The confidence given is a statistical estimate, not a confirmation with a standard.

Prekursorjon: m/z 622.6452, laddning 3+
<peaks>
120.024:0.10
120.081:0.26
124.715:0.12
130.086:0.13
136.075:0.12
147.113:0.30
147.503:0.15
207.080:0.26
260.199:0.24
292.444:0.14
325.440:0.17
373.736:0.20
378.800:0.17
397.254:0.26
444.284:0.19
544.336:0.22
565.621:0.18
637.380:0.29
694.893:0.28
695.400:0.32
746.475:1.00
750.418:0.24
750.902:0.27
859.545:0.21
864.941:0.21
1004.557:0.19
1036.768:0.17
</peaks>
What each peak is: 147.11 (y(1)), 260.20 (y(2)), 397.25 (y(3)), 746.48 (y(6)), 373.74 (y(6)++), 859.55 (y(7)), 544.34 (y(9)++), 637.38 (y(10)++), 694.89 (y(11)++), 130.09 (y(1)-NH3), 750.42 (y(12)-NH3++), 207.08 (a(2)), 695.40 (y(11)++ M+1)
Top hit: M(ox)SDQDWDLIHLVHLK (prob. 0.99)
Mods: oxidation on M1 | Elemental formula: C83H128N22O25S | Matched intensity: 62% | Cleavages seen: 8 of 14 | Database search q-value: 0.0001 | Observed mass: 1864.914 Da | Order taken from the database: M1-Q4, D7-L8, H10-V12

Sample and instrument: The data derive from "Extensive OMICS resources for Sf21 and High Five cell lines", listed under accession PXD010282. The study's record names Spodoptera frugiperda and Trichoplusia ni. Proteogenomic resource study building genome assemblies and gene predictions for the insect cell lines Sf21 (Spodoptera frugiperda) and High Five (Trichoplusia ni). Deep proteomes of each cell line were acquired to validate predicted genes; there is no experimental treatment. Sample conditions: strain: High Five; material: cells; extract: tryptic peptides, high pH reversed-phase prefractionated; method: MaxQuant Andromeda peak list, HCD FTMS. Proteins were digested with trypsin. Where isotope peaks gave a fragment's charge, it was converted to its singly charged m/z.